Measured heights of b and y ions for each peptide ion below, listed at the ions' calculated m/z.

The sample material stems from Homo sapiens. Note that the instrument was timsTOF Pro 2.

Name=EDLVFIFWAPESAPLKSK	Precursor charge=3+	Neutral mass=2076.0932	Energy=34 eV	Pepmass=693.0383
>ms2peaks
956.541:100 y9+
478.774:57 y9++
680.867:52 y12++
737.409:50 y13++
810.943:43 y14++
572.377:38 y5+
245.077:36 b2+
607.332:34 y11++
717.382:30 b6+
860.477:28 y15++
859.488:27 y8+
604.298:26 b5+
1027.578:24 y10+
457.229:22 b4+
864.450:21 b7+
234.145:16 y2+
286.692:16 y5++
514.293:15 y10++
917.019:14 y16++
1213.658:13 y11+
358.161:11 b3+
730.446:11 y7+
974.533:10 y17++
430.248:10 y8++
362.240:9 y3+
1050.530:8 b8+
1121.567:8 b9+
475.324:8 y4+
1360.726:6 y12+
643.414:6 y6+
END

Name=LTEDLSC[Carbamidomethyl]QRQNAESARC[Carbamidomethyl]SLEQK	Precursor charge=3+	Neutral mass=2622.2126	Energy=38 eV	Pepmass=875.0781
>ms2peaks
539.769:100 y9++
1205.048:78 y20++
1239.061:72 b21++
1175.031:72 b20++
920.462:57 y7+
604.330:54 y5+
1026.471:43 y17++
659.325:35 b6+
END

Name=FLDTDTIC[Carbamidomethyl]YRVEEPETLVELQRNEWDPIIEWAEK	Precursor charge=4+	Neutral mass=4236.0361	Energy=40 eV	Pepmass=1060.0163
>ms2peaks
376.187:100 b3+
550.785:91 y9++
1091.522:81 b18++
757.353:65 b12++
1298.158:60 y21++
806.393:53 b7+
1156.044:53 b19++
1041.988:50 b17++
1185.110:50 y19++
693.309:48 b6+
775.398:46 y6+
592.261:40 b5+
907.447:34 y14++
1129.487:34 b9+
1078.045:25 y17++
985.535:25 y8+
934.922:6 b15++
END

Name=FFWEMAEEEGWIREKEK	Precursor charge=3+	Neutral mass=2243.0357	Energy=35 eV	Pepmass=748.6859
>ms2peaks
975.457:100 y15++
295.144:83 b2+
882.417:64 y14++
267.150:58 y4++
817.896:55 y13++
481.223:48 b3+
716.857:48 y11++
752.376:44 y12++
652.336:43 y10++
741.307:40 b5+
1049.472:38 b16++
494.782:32 y7++
1070.429:32 b8+
1048.991:31 y16++
812.344:30 b6+
533.293:29 y4+
802.478:29 y6+
1045.579:29 y8+
404.250:28 y3+
587.814:28 y9++
941.386:23 b7+
988.557:23 y7+
610.266:21 b4+
1174.621:20 y9+
689.394:19 y5+
1503.744:17 y12+
523.293:7 y8++
END

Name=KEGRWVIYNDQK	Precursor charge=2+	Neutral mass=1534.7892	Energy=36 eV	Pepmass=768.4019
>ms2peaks
1032.562:100 b8+
258.145:99 b2+
667.305:83 y5+
504.241:79 y4+
275.171:73 y2+
869.499:70 b7+
1389.691:69 b11+
1261.632:64 b10+
780.389:50 y6+
390.198:18 y3+
END

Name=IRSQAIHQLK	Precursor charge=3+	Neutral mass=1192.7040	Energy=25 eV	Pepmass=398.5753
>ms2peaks
403.735:100 b7++
525.314:96 y4+
260.197:93 y2+
467.764:87 b8++
638.398:85 y5+
357.224:80 b3+
388.255:79 y3+
556.320:78 b5+
924.526:73 y8+
669.404:62 b6+
806.463:56 b7+
270.192:48 b2+
485.283:44 b4+
540.817:18 y9++
END

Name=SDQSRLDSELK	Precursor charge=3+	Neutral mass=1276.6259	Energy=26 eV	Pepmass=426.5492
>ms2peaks
595.804:100 y10++
538.291:73 y9++
474.261:41 y8++
591.298:27 y5+
574.258:23 b5+
476.271:19 y4+
430.745:18 y7++
947.516:14 y8+
704.383:13 y6+
331.125:13 b3+
802.369:13 b7+
260.197:12 y2+
566.267:12 b10++
389.239:9 y3+
418.157:8 b4+
1018.444:8 b9+
889.401:4 b8+
687.342:4 b6+
END

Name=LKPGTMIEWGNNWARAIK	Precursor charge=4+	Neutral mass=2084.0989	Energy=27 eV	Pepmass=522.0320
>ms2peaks
672.844:100 y11++
429.751:98 y7++
242.186:95 b2+
260.197:95 y2+
608.323:89 y10++
558.372:86 y5+
487.335:82 y4+
729.386:72 y12++
870.475:71 b8+
497.308:70 b5+
873.941:65 y15++
1029.559:62 y9+
972.537:58 y8+
744.452:53 y6+
858.494:48 y7+
922.467:48 y16++
628.349:46 b6+
741.433:43 b7+
515.283:41 y9++
END

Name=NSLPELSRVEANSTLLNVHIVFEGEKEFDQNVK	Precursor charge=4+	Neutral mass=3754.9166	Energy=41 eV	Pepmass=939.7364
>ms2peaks
1038.048:100 b19++
1280.656:94 y22++
741.378:87 b7+
597.293:86 y10++
1007.516:86 y8+
1016.510:76 y17++
749.878:68 b14++
315.166:64 b3+
488.283:62 y4+
1144.124:60 b21++
360.224:58 y3+
699.355:57 b13++
1282.179:57 b23++
879.421:55 y7+
996.547:55 b9+
541.262:53 b5+
1223.634:52 y21++
1136.558:52 y9+
897.479:44 b8+
959.489:42 y16++
1316.174:38 y23++
1310.670:36 b12+
750.378:35 y6+
909.955:30 y15++
1196.627:28 b11+
1469.691:14 y12+
END

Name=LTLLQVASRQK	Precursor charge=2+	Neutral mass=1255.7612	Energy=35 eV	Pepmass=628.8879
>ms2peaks
688.410:100 y6+
328.223:44 b3+
1042.637:40 y9+
215.139:39 b2+
518.305:33 y4+
441.307:32 b4+
589.342:31 y5+
739.471:31 b7+
929.553:31 y8+
816.469:30 y7+
668.434:30 b6+
982.604:22 b9+
END